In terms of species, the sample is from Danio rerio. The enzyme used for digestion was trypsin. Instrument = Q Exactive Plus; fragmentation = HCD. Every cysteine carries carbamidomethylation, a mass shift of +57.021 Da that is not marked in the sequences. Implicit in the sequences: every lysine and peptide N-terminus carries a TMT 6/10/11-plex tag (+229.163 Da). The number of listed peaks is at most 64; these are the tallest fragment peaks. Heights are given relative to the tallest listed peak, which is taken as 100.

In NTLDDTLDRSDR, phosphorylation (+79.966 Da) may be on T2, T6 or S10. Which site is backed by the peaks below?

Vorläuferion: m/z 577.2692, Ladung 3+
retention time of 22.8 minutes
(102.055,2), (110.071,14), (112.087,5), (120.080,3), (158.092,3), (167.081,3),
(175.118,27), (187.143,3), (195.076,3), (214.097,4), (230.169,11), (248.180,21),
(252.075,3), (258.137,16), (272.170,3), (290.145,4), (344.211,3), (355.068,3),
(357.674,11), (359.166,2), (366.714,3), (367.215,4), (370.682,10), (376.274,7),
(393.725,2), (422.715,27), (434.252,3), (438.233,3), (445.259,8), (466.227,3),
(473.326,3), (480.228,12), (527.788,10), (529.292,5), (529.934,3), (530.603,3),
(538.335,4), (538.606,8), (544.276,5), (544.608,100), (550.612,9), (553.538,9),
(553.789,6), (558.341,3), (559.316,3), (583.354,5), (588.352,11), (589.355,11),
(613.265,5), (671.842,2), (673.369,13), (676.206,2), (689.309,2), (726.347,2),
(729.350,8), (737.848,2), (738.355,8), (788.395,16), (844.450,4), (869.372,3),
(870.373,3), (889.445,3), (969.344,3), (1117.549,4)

ion(s): b6 at 889.445 and b8 at 1117.549 | fits: S10 | does not fit: T6. With the modification on S10 there is a fit to b2 at 445.259, b4 at 673.369 and b5 at 788.395; with it on T2 there is not. It is on S10, making the peptide NTLDDTLDRS[Phospho]DR.

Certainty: near certain, 99%
Fragment annotation: precursor-H3PO4+++ at 544.608, y1 at 175.118, y7-H3PO4++ at 422.715, y4-H3PO4++ at 258.137, b5 at 788.395, b4 at 673.369, y8-H3PO4++ at 480.228, whole tag at 230.169, b2 at 445.259, b11-H3PO4++ at 729.350, imm R-NH3 at 112.087, y2 at 290.145, b8 at 1117.549, b3 at 558.341, b6 at 889.445, y1-NH3 at 158.092, b1 at 344.211, y3-H3PO4 at 359.166, b10-H3PO4++ at 671.842